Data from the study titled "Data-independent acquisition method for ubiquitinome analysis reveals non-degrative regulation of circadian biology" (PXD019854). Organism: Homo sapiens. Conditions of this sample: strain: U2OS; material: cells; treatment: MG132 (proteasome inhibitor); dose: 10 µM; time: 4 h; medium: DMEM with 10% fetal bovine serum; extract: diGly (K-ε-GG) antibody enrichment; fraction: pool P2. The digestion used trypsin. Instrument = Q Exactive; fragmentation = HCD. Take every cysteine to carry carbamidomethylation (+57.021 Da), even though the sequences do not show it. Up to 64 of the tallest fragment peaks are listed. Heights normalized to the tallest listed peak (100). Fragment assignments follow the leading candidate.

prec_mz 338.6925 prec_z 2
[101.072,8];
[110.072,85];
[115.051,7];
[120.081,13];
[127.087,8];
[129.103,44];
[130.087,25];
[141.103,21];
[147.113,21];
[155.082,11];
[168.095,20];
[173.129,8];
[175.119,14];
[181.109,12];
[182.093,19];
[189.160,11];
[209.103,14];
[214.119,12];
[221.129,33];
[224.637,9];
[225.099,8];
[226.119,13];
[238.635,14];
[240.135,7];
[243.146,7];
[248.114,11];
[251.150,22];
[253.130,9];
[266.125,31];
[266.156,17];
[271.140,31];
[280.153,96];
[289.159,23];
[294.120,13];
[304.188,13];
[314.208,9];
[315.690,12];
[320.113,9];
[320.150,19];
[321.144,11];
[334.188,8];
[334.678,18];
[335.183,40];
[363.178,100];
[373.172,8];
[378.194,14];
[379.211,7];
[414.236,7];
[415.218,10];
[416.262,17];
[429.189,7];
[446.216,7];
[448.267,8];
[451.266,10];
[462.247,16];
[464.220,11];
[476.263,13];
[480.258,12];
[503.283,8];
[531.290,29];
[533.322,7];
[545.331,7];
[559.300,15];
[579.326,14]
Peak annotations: 110.072 imm H, 181.109 a2, 182.093 b4++, 209.103 b2, 226.119 AGP internal, 248.114 b3-H2O, 266.125 b3, 280.153 b6++, 314.208 y3, 335.183 a4, 363.178 b4, 462.247 b5, 559.300 b6
Proposed peptide: HAGPVPV
Estimated probability: 0.80